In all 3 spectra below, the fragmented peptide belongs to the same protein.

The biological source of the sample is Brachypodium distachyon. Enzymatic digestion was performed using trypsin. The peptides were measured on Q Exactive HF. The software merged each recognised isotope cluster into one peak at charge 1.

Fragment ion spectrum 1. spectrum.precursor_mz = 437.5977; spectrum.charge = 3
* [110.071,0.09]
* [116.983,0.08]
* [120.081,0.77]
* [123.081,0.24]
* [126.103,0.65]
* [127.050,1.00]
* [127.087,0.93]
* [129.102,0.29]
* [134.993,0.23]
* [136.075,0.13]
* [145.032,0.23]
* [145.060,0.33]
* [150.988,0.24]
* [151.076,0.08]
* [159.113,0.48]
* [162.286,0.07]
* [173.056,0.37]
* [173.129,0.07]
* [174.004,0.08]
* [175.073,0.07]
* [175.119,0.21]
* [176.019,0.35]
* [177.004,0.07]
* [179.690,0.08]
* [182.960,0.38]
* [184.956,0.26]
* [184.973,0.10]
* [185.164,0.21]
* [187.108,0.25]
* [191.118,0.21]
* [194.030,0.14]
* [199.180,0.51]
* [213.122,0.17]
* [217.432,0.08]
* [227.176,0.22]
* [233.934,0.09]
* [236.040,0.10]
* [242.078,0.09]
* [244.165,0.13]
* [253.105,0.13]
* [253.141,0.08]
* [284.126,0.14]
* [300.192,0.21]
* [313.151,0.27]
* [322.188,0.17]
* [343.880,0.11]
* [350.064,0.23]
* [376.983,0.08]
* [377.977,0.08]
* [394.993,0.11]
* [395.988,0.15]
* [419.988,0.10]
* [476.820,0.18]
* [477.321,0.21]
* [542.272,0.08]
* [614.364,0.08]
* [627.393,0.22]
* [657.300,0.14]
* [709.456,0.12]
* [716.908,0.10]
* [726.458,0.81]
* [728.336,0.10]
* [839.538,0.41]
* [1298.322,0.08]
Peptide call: GDSVIIVLRNPK
Probability correct: 99%
Explained peaks: 129.102 y1-H2O, 145.060 a2, 173.056 b2, 242.078 b3-H2O, 244.165 y2, 476.820 y8²⁺, 477.321 y8²⁺ M+1, 627.393 y5, 726.458 y6, 839.538 y7

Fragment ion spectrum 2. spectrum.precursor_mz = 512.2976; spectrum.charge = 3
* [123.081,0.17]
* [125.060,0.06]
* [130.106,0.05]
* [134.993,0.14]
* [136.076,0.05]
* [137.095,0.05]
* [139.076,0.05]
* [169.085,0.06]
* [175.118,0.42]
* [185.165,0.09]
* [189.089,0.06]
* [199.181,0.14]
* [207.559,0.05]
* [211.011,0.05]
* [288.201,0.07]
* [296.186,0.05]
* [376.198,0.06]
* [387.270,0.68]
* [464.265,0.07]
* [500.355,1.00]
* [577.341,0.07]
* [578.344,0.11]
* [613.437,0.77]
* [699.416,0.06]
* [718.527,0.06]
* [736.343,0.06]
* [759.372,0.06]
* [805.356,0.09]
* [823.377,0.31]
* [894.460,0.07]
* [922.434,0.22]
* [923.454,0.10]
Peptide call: M(ox)FLRGDSVIIVLR
Probability correct: 99%
Explained peaks: 175.118 y1, 288.201 y2, 387.270 y3, 500.355 y4, 613.437 y5, 736.343 b6, 759.372 b7-CH4SO, 805.356 b7-H2O, 823.377 b7, 922.434 b8

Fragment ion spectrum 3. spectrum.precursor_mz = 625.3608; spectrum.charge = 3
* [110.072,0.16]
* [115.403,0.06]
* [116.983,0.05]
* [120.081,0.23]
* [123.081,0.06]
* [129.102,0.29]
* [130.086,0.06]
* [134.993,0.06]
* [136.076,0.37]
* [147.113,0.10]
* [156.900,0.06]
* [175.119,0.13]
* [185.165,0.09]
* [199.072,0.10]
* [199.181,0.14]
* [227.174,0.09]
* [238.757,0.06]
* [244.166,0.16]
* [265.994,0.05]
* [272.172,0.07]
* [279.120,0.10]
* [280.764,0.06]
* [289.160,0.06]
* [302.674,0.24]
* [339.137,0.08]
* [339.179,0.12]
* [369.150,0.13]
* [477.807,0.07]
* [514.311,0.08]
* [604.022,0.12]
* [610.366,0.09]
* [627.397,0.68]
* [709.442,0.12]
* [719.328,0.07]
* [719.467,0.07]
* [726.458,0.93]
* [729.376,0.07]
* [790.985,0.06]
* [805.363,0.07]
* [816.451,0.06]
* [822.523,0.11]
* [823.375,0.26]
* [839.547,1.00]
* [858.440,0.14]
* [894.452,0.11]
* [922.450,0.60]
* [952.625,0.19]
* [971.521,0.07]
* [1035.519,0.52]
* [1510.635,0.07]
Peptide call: M(ox)FLRGDSVIIVLRNPK
Probability correct: 99%
Explained peaks: 120.081 Imm-F, 129.102 y1-H2O, 130.086 y1-NH3, 147.113 y1, 199.181 int(II-CO), 227.174 int(II), 244.166 y2, 514.311 y4, 610.366 y5-NH3, 627.397 y5, 709.442 y6-NH3, 719.328 b6-NH3, 726.458 y6, 805.363 b7-H2O, 822.523 y7-NH3, 823.375 b7, 839.547 y7, 894.452 a8, 922.450 b8, 952.625 y8, 1035.519 b9

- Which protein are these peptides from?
  Small nuclear ribonucleoprotein Sm D2 (LOC100831115, I1HVJ4).

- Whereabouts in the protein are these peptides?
  MFLRGDSVIIVLR (91-103), MFLRGDSVIIVLRNPK (91-106), GDSVIIVLRNPK (95-106).

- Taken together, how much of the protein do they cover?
  16 of 106 residues, which is 15%.